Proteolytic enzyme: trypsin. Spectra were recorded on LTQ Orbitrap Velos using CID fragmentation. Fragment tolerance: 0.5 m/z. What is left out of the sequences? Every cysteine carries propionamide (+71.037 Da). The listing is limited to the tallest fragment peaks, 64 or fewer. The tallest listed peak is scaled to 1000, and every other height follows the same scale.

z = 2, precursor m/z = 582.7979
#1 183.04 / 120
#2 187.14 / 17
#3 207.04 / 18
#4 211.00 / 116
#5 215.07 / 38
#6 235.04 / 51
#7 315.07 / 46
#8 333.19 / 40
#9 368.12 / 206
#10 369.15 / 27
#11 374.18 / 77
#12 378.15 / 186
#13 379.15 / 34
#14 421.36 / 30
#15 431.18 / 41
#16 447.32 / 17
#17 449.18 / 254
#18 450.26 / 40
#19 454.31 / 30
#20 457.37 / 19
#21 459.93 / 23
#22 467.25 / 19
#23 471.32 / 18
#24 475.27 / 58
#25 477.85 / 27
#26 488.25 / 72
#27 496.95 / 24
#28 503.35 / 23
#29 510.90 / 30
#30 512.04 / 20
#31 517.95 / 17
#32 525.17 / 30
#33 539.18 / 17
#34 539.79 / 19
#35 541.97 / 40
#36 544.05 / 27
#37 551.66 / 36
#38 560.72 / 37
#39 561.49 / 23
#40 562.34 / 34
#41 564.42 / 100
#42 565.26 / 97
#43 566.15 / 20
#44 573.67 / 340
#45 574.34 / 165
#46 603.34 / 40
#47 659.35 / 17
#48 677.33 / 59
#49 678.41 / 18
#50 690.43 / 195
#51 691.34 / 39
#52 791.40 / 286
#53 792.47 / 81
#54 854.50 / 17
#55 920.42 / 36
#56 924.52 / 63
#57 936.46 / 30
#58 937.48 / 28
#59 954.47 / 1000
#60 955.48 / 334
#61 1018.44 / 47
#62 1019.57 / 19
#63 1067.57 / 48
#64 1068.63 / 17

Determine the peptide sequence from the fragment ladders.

From precursor m/z 582.7979 and charge 2+, the neutral mass comes to 1163.581 Da.

We read the y series from the C-terminus, starting from water plus a proton (19.018):
y ion 488.25: +469.23 = a gap (residues unknown)
y ion 603.34: +115.09 = D
y ion 690.43: +87.09 = S
y ion 791.40: +100.97 = T
y ion 954.47: +163.07 = Y
y ion 1067.57: +113.10 = L/I
Last y ion to MH+: 97.02 = P

With a proton (1.007) as the starting point, the b ladder from the N-terminus reads:
b2 211.00: +209.99 = a gap, perhaps L/I + P
b3 374.18: +163.18 = Y
b4 475.27: +101.09 = T
b5 562.34: +87.07 = S
b6 677.33: +114.99 = D
b ion 1018.44: +341.11 = a gap (residues unknown)
From the final b ion to the whole peptide (MH+ minus water): 128.14 = K/Q

Partial sequence: PLYTSD<gap 341.11>(K/Q). Read L as L or I.

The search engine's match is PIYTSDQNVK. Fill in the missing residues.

QNV accounts for the 341.11 gap (calc. 341.170).
The peptide's calculated mass is 1163.582 Da.

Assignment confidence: 99%
Fragment annotation:
488.25 → y4
603.34 → y5
690.43 → y6
791.40 → y7
954.47 → y8
477.85 → y8++
1067.57 → y9
211.00 → b2
374.18 → b3
475.27 → b4
562.34 → b5
677.33 → b6
1018.44 → b9
936.46 → y8-H2O
659.35 → b6-H2O
183.04 → a2
573.67 → precursor-H2O++
678.41 → b6 isotope
691.34 → y6 isotope
792.47 → y7 isotope
955.48 → y8 isotope
1019.57 → b9 isotope
1068.63 → y9 isotope